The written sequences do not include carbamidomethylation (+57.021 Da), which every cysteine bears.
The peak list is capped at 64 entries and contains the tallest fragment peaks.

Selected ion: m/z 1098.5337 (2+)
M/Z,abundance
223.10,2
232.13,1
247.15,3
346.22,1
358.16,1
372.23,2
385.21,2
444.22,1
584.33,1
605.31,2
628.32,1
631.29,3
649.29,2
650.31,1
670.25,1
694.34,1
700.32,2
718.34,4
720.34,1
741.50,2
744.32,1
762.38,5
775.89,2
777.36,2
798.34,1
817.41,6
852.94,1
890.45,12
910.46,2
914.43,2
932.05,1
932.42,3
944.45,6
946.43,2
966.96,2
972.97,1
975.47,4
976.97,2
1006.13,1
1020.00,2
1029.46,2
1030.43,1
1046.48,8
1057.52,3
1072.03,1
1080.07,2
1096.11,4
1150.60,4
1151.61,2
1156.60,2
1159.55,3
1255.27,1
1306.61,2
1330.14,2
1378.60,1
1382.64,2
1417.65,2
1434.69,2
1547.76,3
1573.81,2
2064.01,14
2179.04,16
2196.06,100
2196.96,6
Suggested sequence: VFMN[+0.9840]GVIQFINDVNDEKVN
ID confidence: 90%
Competing matches: none
Mods: deamidation on N4
Formula: C97H150N24O32S
Error: -1.8 ppm
Explained intensity: 67%
Backbone bonds with an ion: 11 of 18
Protein match: Proline iminopeptidase (fpaP, A5FIF5)
Residues: 279-297
Taxon: Flavobacterium johnsoniae
Measured neutral mass: 2195.053 Da
Order taken from the database: V1-F2, M3-V6, N14-K17
Fragment assignments: 2196.06 is precursor, 2064.01 is b18, 890.45 is b8, 1046.48 is y9, 817.41 is y7, 762.38 is b7, 718.34 is y6, 975.47 is y17++, 1150.60 is b10, 1159.55 is y10, 1547.76 is y13, 631.29 is b6-H2O, 932.42 is y8, 247.15 is b2, 966.96 is y17-NH3++, 649.29 is b6, 385.21 is internal N[+0.9840]GVI, 1417.65 is y12-NH3, 1029.46 is y9-NH3, 700.32 is y6-H2O, 914.43 is y8-H2O, 1306.61 is y11, 1434.69 is y12, 232.13 is y2

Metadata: The material is from Flavobacterium johnsoniae. Experimental condition: medium: CYE medium. Proteins were cut into peptides with trypsin. Run on timsTOF Pro.